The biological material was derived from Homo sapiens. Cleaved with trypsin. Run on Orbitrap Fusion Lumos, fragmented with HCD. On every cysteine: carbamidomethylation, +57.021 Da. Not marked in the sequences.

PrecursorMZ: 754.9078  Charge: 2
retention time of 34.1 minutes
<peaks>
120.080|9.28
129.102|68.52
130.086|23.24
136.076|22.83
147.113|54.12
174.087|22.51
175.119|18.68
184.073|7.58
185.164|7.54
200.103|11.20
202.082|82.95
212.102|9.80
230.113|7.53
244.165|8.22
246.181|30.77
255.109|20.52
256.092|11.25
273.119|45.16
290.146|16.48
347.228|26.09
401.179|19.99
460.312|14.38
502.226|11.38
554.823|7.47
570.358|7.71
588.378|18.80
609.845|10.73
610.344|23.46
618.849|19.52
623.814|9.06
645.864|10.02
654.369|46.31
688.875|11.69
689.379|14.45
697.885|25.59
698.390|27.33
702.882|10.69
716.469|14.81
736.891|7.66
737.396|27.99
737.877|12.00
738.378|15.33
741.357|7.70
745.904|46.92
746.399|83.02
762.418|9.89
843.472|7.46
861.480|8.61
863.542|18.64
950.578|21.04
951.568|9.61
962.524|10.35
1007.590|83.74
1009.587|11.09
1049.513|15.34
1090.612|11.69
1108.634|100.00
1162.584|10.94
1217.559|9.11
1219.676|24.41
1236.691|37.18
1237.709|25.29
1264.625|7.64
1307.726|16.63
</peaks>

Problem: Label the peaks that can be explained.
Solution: 147.113 y(1), 246.181 y(2), 347.228 y(3), 460.312 y(4), 588.378 y(5), 716.469 y(6), 863.542 y(7), 950.578 y(8), 1007.590 y(9), 1108.634 y(10), 554.823 y(10)(2+), 1236.691 y(11), 618.849 y(11)(2+), 1307.726 y(12), 654.369 y(12)(2+), 697.885 y(13)(2+), 202.082 b(2), 273.119 b(3), 401.179 b(4), 502.226 b(5), 1049.513 b(10), 1162.584 b(11), 129.102 y(1)-18, 130.086 y(1)-17, 570.358 y(5)-18, 1090.612 y(10)-18, 1219.676 y(11)-17, 609.845 y(11)-18(2+), 610.344 y(11)-17(2+), 645.864 y(12)-17(2+), 688.875 y(13)-18(2+), 689.379 y(13)-17(2+), 184.073 b(2)-18, 255.109 b(3)-18, 256.092 b(3)-17, 623.814 b(12)-17(2+), 174.087 a(2), 745.904 precursor-18(2+), 746.399 precursor-17(2+), 200.103 internal AQ, 212.102 internal QT-18, 230.113 internal QT, 120.080 imm(F), 698.390 y(13)(2+)+i

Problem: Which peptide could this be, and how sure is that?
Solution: NSAQTGSFKQLTVK
Estimated confidence: 99%

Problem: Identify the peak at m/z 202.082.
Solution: m/z 202.082 corresponds to b(2), i.e. the first 2 residues (NS), charge 1+.

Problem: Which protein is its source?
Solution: ATP synthase F(0) complex subunit g, mitochondrial (ATP5MG, O75964), residues 58 to 71.

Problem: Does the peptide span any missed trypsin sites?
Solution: 1 left uncut: after K9.